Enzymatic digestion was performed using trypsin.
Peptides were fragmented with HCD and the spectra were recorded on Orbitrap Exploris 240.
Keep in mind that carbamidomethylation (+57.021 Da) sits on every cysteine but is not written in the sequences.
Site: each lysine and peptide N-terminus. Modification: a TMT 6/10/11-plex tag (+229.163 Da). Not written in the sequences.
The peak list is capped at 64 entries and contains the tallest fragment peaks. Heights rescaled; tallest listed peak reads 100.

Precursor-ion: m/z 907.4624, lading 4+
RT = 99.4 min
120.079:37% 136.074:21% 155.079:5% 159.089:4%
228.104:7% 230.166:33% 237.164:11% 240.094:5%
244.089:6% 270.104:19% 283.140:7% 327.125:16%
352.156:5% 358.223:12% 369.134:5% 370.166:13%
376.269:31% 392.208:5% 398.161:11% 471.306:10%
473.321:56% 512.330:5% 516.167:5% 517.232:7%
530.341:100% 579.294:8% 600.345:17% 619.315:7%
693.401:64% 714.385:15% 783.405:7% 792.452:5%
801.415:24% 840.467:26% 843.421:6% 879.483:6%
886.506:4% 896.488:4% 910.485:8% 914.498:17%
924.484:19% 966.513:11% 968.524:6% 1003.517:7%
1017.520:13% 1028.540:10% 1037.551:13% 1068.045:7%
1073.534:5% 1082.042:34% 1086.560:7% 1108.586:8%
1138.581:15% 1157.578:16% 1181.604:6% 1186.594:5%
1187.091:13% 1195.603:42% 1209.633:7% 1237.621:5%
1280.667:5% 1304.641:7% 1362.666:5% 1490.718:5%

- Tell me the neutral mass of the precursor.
  Evaluating 4 × (m/z − 1.00728) gives 3625.820 Da.

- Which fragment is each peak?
  y1 +K: 376.269
y2 +P: 473.321
y2(2+): 237.164
y3 +G: 530.341
y4 +Y: 693.401
y5 +F: 840.467
y7 +GA: 968.524
y10 +PGD: 1237.621
y10(2+): 619.315
b1 +Q: 358.223
b2 +L: 471.306
b3 +E: 600.345
b4 +N: 714.385
b5 +S: 801.415
b6 +L: 914.498
b7 +N: 1028.540
b8 +E: 1157.578
b9 +F: 1304.641
b11 +GE: 1490.718
b12(2+) +K: 924.484
b13(2+) +W: 1017.520
b14(2+) +E: 1082.042
b15(2+) +L: 1138.581
b16(2+) +N: 1195.603
y3-H2O: 512.330
b5-H2O: 783.405
b6-H2O: 896.488
b14-NH3(2+): 1073.534
b16-H2O(2+): 1186.594
b16-NH3(2+): 1187.091
a6: 886.506
int. PG: 155.079
int. EN: 244.089
int. PGD: 270.104
int. PGDG: 327.125
int. PGDGA: 398.161
immonium F: 120.079
immonium Y: 136.074
immonium W: 159.089
tag ion: 230.166

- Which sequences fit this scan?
  QLENSLNEFGEKWELNPGDGAFYGPK (confidence 99%)

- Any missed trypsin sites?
  1 left uncut: after K12.

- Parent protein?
  Threonine--tRNA ligase 1, cytoplasmic (Tars1, Q9D0R2), residues 517 to 542.